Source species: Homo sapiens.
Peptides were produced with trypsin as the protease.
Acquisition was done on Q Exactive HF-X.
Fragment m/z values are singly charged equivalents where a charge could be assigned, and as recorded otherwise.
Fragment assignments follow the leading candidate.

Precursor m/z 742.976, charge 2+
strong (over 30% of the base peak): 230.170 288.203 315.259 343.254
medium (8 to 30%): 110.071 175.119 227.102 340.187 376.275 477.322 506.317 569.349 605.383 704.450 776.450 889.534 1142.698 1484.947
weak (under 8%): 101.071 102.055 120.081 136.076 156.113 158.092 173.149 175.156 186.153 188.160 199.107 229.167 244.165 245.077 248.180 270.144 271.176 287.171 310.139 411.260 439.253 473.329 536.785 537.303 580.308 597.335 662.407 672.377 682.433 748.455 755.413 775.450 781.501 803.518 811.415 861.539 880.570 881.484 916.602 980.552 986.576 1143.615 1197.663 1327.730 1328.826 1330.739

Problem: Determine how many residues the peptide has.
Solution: It contains 9 residues.

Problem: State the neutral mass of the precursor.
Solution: Computed: 1483.937 Da. Method: (m/z − 1.00728) × 2.

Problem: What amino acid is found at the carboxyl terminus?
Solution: Lysine, K.

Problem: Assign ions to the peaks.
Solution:
m/z 230.17: whole tag
m/z 343.25: b1
m/z 315.26: a1
m/z 1484.95: parent
m/z 1142.70: y8
m/z 605.38: y3
m/z 376.28: y1
m/z 477.32: y2
m/z 704.45: y4
m/z 340.19: internal PEI
m/z 569.35: b3
m/z 439.25: internal PEIV
m/z 803.52: y5
m/z 781.50: b5
m/z 682.43: b4
m/z 880.57: b6
m/z 101.07: immonium Q
m/z 916.60: y6
m/z 102.06: immonium E

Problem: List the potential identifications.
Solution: [+229.1629]-LPEIVVQTK[+229.1629] (confident, 99%)

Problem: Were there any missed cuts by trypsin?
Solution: The peptide contains none.